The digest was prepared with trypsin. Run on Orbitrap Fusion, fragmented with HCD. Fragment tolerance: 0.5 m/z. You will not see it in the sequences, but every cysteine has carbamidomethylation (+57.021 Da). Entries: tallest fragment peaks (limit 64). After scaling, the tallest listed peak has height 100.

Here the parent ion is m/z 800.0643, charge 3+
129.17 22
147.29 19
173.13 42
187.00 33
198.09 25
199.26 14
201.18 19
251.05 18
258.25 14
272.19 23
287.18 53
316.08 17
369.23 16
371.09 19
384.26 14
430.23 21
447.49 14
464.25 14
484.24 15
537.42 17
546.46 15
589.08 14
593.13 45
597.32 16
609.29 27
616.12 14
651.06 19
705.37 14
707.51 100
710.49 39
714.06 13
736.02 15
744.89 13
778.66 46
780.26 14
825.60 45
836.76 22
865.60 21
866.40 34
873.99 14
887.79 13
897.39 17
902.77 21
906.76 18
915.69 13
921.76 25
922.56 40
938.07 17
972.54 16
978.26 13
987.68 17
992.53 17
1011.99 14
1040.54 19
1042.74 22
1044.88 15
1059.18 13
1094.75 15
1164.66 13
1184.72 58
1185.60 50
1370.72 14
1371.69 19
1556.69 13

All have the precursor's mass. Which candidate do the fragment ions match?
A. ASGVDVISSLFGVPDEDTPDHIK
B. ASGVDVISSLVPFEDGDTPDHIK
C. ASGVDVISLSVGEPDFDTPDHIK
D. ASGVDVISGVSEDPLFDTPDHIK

Option: C; peptide: ASGVDVISLSVGEPDFDTPDHIK. Series b and y, matched ions: 7 for A, 8 for B, 13 for C and 9 for D.

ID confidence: confident
Explained peaks: y1-H2O (129.17), y1 (147.29), b5 (430.23), y10^2+ (593.13), y5 (609.29), y6 (710.49), b15^2+ (714.06), b16-H2O^2+ or y14^2+ (778.66), y7 (825.60), y8 (972.54), b20-H2O^2+ (992.53), y19^2+ (1042.74), y10 (1184.72), y10 iso1 (1185.60), y12 (1370.72), y14 (1556.69)